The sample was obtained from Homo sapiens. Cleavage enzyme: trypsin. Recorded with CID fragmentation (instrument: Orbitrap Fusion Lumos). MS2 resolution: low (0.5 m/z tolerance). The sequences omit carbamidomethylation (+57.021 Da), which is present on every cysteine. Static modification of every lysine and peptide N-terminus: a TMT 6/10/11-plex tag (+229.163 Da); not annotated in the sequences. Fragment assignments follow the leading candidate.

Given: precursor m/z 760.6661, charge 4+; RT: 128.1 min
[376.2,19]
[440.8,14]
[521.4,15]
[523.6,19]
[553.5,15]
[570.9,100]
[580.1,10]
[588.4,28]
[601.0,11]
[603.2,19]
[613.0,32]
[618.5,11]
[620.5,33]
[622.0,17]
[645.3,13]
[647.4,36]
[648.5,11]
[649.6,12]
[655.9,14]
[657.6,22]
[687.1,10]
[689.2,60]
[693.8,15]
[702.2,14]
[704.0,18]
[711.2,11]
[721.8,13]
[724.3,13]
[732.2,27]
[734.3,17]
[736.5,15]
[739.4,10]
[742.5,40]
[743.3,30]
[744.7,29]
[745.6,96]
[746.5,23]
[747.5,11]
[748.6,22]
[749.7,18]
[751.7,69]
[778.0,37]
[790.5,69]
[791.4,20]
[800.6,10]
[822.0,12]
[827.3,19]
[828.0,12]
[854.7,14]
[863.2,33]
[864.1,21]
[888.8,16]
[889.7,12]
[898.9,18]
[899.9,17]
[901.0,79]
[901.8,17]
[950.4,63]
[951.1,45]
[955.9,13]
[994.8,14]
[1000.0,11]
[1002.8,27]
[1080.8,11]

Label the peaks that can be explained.
y1 376.2
b3 588.4
b10 2+ 620.5
b5 742.5
y9 2+ 778.0
y11 2+ 901.0
y12 2+ 950.4
b18 2+ 1080.8

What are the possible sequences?
ETQPGGQNVVFVDEGEMIFKK (confidence 0.99)

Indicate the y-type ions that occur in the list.
y1, y9, y11 and y12.